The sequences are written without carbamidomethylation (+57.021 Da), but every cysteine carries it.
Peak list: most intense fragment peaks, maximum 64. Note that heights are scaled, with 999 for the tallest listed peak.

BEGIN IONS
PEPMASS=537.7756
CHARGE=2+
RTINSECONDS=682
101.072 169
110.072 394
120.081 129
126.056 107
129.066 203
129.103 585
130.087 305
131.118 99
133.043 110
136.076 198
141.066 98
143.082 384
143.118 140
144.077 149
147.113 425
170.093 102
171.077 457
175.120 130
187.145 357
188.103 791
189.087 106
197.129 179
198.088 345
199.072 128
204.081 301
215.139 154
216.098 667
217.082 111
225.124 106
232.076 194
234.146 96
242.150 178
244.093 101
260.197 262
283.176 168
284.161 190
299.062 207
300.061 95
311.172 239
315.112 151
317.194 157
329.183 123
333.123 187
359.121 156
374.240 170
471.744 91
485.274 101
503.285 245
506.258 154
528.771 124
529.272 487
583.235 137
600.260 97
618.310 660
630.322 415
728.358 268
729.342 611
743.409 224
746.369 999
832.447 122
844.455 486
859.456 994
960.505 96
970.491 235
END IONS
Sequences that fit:
1. NTLQDENLK | 99%
Formula: C44H75N13O18; Mass error: +1.3 ppm; Matched intensity: 57%; Cleavages seen: 8 of 8; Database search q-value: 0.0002; Source protein: Heat shock 70 kDa protein PPF203 (P12078); Organism: Plasmodium falciparum; Precursor neutral mass: 1073.537 Da
Peaks accounted for:
101.072: immonium Q
129.103: y1-H2O
130.087: y1-NH3
147.113: y1
187.145: TL-CO internal
188.103: a2
197.129: TL-H2O internal
198.088: b2-H2O
199.072: b2-NH3
215.139: TL internal
216.098: b2
242.150: LQ internal
244.093: QD internal
260.197: y2
311.172: b3-H2O
329.183: b3
359.121: DEN internal
374.240: y3
471.744: y8-H2O(2+)
485.274: y4-H2O
503.285: y4
528.771: precursor-H2O(2+)
618.310: y5
728.358: y6-H2O
729.342: y6-NH3
746.369: y6
859.456: y7
960.505: y8
Probable second peptide in the scan: CATITPDAAR/2 at m/z 538.26, with y1 175.120, b2 232.076, y3 317.194, b3 333.123, y5 529.272, y6 630.322, y7 743.409, y8 844.455

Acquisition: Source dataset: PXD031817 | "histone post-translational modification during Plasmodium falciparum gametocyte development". Sample species: Plasmodium falciparum 3D7. Recorded for this sample: strain: 3D7; material: gametocytes; extract: acid-extracted histones, in-gel digest. The protein sample was treated with trypsin for digestion. Spectra were acquired on Q Exactive Plus.